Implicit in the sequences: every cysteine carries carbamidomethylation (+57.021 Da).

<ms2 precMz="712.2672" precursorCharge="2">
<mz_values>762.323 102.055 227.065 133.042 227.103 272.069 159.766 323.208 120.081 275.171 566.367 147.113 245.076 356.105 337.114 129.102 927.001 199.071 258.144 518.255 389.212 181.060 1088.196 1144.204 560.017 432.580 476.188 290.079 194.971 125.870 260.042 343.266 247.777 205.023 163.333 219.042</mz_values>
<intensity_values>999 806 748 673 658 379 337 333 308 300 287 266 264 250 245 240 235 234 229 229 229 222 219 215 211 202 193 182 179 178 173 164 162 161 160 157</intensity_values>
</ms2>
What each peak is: 102.055: a1 | 129.102: y1-H2O | 133.042: imm C(cam) | 147.113: y1 | 227.065: b2-H2O | 245.076: b2 | 258.144: y2-NH3 | 275.171: y2 | 356.105: b3-H2O | 389.212: y3 | 518.255: y4 | 762.323: y6
Peptide call: EDECQDEENQK (prob. 0.99)
Modified residues: only the fixed ones
Formula: C53H82N16O28S
Monoisotopic mass: 1422.5205 Da
Share of listed intensity explained: 47%
Bonds covered: 6 of 10
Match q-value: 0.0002
Protein: Complement C3 (C3, P01024)
Position in protein: 1634-1644
Protein's organism: Homo sapiens
Observed mass: 1422.520 Da
Specificity: one end was not made by the enzyme

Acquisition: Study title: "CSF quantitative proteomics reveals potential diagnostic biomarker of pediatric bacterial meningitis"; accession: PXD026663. Sampled organism(s): Homo sapiens. Sample conditions: material: cerebrospinal fluid. Protease used: trypsin. Acquisition was done on Q Exactive. Fragment peaks have been charge-reduced to 1+ wherever their charge could be determined.